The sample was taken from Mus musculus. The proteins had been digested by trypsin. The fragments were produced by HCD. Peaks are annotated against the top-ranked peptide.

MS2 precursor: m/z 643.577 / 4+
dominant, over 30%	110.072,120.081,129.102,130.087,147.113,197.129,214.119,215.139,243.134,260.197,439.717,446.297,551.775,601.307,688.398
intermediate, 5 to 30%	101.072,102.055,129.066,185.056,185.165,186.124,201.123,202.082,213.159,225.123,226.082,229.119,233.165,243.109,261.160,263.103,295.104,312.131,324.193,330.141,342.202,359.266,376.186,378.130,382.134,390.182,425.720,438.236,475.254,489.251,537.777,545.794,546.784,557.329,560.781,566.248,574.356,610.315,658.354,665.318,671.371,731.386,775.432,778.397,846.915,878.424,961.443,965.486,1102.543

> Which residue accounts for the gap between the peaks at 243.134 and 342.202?
The gap is 99.068, which matches valine (V), residue mass 99.068.

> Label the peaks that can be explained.
147.11 (y1); 260.20 (y2); 359.27 (y3); 446.30 (y4); 574.36 (y5); 688.40 (y6); 775.43 (y7); 489.25 (y9++); 243.13 (b2); 342.20 (b3); 560.78 (b10++); 610.32 (b11++); 129.10 (y1-H2O); 130.09 (y1-NH3); 557.33 (y5-NH3); 671.37 (y6-NH3); 225.12 (b2-H2O); 324.19 (b3-H2O); 438.24 (b4-H2O); 731.39 (b7-H2O); 965.49 (b9-H2O); 1102.54 (b10-H2O); 551.78 (b10-H2O++); 601.31 (b11-H2O++); 102.06 (a1); 215.14 (a2); 185.17 (internal-IV-CO); 186.12 (internal-VN-CO); 202.08 (internal-SN); 213.16 (internal-IV); 214.12 (internal-VN); 233.17 (internal-IF-CO); 243.11 (internal-NQ); 261.16 (internal-IF); 263.10 (internal-FD); 312.13 (internal-SNQ-H2O); 330.14 (internal-SNQ); 376.19 (internal-IFD); 378.13 (internal-FDD); 475.25 (internal-VIFD); 101.07 (imm. Q); 110.07 (imm. H); 120.08 (imm. F)

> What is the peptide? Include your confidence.
EIVNVGHSFHVIFDDSSNQSVLK
ID confidence: secure

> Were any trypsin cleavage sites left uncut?
The peptide contains none.

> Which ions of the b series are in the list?
b2, b3, b10 and b11.

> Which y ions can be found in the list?
y1, y2, y3, y4, y5, y6, y7 and y9.